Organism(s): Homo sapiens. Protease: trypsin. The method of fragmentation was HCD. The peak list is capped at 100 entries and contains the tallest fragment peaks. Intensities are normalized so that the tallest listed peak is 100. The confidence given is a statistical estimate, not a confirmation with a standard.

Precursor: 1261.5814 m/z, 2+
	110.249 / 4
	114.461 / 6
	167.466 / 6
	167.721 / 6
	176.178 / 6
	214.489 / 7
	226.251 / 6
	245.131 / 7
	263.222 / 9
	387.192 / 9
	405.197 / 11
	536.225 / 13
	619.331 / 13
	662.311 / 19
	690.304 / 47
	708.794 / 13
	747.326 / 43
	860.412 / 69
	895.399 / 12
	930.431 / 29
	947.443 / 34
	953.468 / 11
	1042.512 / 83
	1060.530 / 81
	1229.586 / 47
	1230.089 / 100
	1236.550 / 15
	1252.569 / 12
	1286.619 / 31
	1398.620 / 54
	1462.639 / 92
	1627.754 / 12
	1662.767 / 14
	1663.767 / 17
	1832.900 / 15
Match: SNGFFHGISIPEPEDM[+15.9949]ETLEEK - high
Modifications: oxidation on M16
Molecular formula: C110H164N26O40S
Calculated monoisotopic mass: 2521.1319 Da
Mass error: +6.5 ppm
Bond coverage: 9 of 21
Observed mass: 2521.148 Da
Residues whose order the peaks leave open: S1-H6, P11-E12, P13-D15, M16-E17, T18-L19, E20-K22
Fragment annotation: 1230.089: precursor-CH4SO++ M+1, 1462.639: y_12, 1042.512: b_10-H2O, 1060.530: b_10, 860.412: b_8, 1229.586: precursor-CH4SO++, 690.304: b_6, 747.326: b_7, 947.443: b_9, 1286.619: b_12, 930.431: b_9-NH3, 662.311: a_6, 1663.767: y_14 M+1, 1236.550: y_10, 1662.767: y_14, 619.331: y_5, 536.225: b_5-NH3, 1627.754: b_15, 1252.569: precursor-H2O++, 405.197: y_3, 387.192: y_3-H2O